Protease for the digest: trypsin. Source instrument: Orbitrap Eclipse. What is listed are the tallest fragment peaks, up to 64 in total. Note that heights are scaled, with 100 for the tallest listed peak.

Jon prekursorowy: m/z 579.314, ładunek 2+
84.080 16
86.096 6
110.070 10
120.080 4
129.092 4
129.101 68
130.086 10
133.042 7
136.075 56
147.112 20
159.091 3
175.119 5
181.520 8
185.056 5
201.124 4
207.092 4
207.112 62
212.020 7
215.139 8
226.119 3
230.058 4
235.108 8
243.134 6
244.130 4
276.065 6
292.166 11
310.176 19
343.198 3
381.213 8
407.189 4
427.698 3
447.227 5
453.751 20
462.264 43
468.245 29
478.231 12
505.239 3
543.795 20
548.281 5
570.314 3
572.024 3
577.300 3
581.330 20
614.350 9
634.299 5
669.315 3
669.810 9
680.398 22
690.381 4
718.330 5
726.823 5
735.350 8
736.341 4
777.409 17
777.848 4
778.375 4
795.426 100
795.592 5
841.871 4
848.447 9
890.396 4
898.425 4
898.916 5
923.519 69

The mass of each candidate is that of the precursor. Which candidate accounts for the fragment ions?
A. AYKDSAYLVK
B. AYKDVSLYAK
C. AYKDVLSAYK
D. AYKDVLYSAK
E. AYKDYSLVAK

The answer is AYKDVLSAYK, option C.

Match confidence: 0.99
Fragment matches:
| m/z | ion |
|---|---|
| 147.112 | y1 |
| 310.176 | y2 |
| 381.213 | y3 |
| 468.245 | y4 |
| 581.330 | y5 |
| 680.398 | y6 |
| 795.426 | y7 |
| 923.519 | y8 |
| 462.264 | y8++ |
| 543.795 | y9++ |
| 235.108 | b2 |
| 478.231 | b4 |
| 577.300 | b5 |
| 690.381 | b6 |
| 777.409 | b7 |
| 848.447 | b8 |
| 129.101 | y1-H2O |
| 130.086 | y1-NH3 |
| 292.166 | y2-H2O |
| 453.751 | y8-NH3++ |
| 207.112 | a2 |
| 570.314 | parent-H2O++ |
| 201.124 | int LS |
| 244.130 | int KD |
| 343.198 | int KDV |
| 407.189 | int YKD |
| 84.080 | imm(K-NH3) |
| 86.096 | imm(L/I) |
| 136.075 | imm(Y) |